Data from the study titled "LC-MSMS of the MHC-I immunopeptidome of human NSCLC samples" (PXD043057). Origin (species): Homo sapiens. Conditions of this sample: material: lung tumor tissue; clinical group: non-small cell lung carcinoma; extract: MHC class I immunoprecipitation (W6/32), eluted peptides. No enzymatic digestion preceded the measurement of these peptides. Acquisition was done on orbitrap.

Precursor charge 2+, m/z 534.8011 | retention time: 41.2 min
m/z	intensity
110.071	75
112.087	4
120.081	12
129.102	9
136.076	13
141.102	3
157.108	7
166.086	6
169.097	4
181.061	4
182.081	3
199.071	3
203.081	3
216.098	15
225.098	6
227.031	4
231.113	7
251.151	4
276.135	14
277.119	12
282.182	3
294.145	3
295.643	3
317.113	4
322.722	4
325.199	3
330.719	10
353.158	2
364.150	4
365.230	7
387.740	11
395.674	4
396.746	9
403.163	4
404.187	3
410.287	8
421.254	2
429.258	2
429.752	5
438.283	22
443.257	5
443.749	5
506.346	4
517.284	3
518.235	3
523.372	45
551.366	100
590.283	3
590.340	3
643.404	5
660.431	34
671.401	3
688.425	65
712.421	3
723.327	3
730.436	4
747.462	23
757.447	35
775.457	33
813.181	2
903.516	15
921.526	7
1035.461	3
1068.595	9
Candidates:
- RPALLHSQF - almost certain
Mods: none
Chemical formula: C49H77N15O12
Calculated monoisotopic mass: 1067.5876 Da
Error: +0.0 ppm
Intensity explained: 78%
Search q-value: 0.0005
From protein: NF-kappa-B inhibitor zeta (NFKBIZ, Q9BYH8)
Location: 179-187
Taxon: Homo sapiens
Fragment assignments:
- imm H, 110.071
- imm R-NH3, 112.087
- imm F, 120.081
- int. PA-CO, 141.102
- y1, 166.086
- int. PA, 169.097
- int. SQ, 216.098
- int. HS, 225.098
- int. LH, 251.151
- y2-H2O, 276.135
- y2-NH3, 277.119
- int. PAL, 282.182
- y2, 294.145
- b3, 325.199
- int. HSQ, 353.158
- y3-NH3, 364.150
- a4, 410.287
- b4-NH3, 421.254
- b4, 438.283
- b8-H2O++, 443.257
- b8-NH3++, 443.749
- y4, 518.235
- a5, 523.372
- b5, 551.366
- a6, 660.431
- b6-NH3, 671.401
- b6, 688.425
- a7, 747.462
- b7-H2O, 757.447
- b7, 775.457
- b8, 903.516
- p, 1068.595